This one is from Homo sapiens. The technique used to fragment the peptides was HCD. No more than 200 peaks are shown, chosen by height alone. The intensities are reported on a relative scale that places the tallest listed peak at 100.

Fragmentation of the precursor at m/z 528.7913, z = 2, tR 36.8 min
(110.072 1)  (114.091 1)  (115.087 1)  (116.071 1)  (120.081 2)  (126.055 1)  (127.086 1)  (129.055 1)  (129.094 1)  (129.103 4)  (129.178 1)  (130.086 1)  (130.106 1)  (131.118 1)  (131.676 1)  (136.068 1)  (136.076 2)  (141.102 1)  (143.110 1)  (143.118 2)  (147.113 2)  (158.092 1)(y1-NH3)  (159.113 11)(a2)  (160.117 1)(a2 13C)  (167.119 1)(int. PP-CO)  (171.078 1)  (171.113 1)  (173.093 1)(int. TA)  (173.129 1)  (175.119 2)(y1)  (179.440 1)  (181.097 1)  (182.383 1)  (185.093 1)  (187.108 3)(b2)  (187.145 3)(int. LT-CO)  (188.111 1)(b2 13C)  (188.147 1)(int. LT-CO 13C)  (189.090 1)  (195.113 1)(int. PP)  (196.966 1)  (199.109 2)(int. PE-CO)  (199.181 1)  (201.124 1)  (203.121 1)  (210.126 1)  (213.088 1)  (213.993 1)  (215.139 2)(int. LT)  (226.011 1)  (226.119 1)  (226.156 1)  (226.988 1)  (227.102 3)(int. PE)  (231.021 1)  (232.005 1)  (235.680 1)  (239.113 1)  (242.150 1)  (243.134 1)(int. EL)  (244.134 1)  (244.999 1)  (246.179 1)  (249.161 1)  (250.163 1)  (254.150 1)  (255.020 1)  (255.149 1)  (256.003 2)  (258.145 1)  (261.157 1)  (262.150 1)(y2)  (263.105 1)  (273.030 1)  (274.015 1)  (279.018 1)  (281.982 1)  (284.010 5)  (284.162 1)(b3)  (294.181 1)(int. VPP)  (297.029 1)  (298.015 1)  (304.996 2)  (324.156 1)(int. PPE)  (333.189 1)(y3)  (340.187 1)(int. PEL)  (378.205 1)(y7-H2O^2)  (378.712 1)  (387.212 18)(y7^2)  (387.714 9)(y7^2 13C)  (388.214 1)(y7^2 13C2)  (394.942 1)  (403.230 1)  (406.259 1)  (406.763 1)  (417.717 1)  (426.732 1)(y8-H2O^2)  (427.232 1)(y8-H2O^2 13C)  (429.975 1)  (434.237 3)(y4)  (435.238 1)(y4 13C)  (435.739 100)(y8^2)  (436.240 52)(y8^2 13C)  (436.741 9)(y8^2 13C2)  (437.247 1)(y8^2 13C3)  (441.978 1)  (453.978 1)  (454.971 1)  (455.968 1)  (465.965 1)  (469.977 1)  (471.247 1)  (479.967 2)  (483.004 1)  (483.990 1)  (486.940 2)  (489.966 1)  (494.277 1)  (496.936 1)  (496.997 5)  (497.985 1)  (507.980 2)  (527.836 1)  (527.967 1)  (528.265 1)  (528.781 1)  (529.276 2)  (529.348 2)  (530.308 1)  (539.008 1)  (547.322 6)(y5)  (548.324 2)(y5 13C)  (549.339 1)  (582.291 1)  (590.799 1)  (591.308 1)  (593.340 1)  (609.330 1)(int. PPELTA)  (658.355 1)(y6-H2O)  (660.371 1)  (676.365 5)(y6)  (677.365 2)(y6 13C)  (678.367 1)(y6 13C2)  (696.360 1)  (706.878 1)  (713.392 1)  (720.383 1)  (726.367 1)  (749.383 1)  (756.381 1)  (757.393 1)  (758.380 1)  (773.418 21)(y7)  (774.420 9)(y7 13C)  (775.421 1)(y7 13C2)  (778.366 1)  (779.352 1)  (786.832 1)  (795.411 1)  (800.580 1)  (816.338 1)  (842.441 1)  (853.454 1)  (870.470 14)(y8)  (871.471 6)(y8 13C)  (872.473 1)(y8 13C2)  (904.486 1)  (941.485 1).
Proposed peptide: SVPPELTASR 0.99
Elemental formula: C45H77N13O16 | Measured neutral mass: 1055.568 Da